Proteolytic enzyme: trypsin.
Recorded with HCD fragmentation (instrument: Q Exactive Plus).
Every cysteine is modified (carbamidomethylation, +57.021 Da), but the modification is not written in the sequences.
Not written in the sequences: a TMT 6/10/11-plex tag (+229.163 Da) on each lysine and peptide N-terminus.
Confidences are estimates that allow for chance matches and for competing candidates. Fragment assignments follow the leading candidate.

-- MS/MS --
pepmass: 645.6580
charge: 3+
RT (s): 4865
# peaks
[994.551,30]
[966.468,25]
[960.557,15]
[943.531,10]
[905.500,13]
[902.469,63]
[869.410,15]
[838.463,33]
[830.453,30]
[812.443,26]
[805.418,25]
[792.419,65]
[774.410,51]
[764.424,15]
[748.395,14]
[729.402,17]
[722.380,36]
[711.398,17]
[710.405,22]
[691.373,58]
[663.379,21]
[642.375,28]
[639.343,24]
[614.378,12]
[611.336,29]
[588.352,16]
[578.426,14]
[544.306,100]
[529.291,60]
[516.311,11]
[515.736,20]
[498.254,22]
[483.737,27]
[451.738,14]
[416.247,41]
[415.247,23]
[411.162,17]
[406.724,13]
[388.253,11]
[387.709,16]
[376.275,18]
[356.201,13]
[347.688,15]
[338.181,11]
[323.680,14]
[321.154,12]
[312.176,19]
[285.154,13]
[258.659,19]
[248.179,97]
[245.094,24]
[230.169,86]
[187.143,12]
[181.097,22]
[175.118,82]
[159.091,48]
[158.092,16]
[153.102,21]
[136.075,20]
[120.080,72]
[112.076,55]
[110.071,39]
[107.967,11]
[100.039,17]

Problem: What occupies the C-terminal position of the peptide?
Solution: The residue is arginine (R).

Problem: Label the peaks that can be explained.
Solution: 120.080 (F immonium) | 136.075 (Y immonium) | 158.092 (y1-17) | 159.091 (W immonium) | 175.118 (y1) | 230.169 (intact tag) | 321.154 (y2-17) | 338.181 (y2) | 388.253 (a1) | 416.247 (b1) | 483.737 (y8-64^2) | 515.736 (y8^2) | 516.311 (a2) | 544.306 (b2) | 639.343 (y5) | 663.379 (a3) | 691.373 (b3) | 722.380 (y6-64) | 764.424 (a4) | 774.410 (b4-18) | 792.419 (b4) | 869.410 (y7-64) | 905.500 (b5) | 966.468 (y8-64)

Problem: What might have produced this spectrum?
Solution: WQFTLPM(+15.99)M(+15.99)STLYR [near certain, 99%]

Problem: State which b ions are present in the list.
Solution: b1, b2, b3, b4 and b5.